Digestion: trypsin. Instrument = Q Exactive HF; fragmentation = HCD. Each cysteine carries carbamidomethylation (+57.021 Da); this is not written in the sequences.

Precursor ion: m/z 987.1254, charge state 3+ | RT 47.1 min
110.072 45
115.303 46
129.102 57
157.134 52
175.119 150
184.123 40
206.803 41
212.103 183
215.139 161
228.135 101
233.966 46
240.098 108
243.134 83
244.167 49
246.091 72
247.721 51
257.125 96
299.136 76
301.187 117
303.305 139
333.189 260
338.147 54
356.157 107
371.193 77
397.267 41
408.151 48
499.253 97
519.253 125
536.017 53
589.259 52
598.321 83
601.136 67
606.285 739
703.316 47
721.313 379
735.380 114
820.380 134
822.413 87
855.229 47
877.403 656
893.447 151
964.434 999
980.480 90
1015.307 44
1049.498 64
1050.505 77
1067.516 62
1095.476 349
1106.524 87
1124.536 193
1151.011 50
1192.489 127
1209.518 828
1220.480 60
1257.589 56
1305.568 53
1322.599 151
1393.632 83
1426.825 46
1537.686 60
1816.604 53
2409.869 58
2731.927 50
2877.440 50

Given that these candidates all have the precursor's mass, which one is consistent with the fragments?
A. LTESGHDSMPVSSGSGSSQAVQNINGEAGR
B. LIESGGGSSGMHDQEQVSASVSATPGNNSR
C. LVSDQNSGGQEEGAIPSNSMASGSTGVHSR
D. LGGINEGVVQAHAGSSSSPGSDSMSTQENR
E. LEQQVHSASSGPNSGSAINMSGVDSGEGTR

The answer is E. Matching the b and y ions to the spectrum gives 2 for A, 1 for B, 1 for C, 2 for D and 23 for E.

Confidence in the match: almost certain, 99%
Labelled peaks: y10 at 964.434 | y12 at 1209.518 | y6 at 606.285 | y9 at 877.403 | y7 at 721.313 | y11 at 1095.476 | y3 at 333.189 | b11 at 1124.536 | PN internal at 212.103 | a2 at 215.139 | b8 at 893.447 | y13 at 1322.599 | y1 at 175.119 | y8 at 820.380 | y12-NH3 at 1192.489 | y5 at 519.253 | b6 at 735.380 | SGPN internal at 356.157 | QV internal at 228.135 | b4 at 499.253 | QQ internal at 257.125 | b9 at 980.480 | b11-H2O at 1106.524 | b7 at 822.413 | b2 at 243.134 | y14 at 1393.632 | b5 at 598.321 | b10-H2O 13C at 1050.505 | b3 at 371.193 | PNS internal at 299.136 | NM internal at 246.091 | b10-H2O at 1049.498 | b10 at 1067.516 | y16 at 1537.686 | y13-NH3 at 1305.568 | y6-NH3 at 589.259 | b14-NH3(2+) at 703.316 | H immonium at 110.072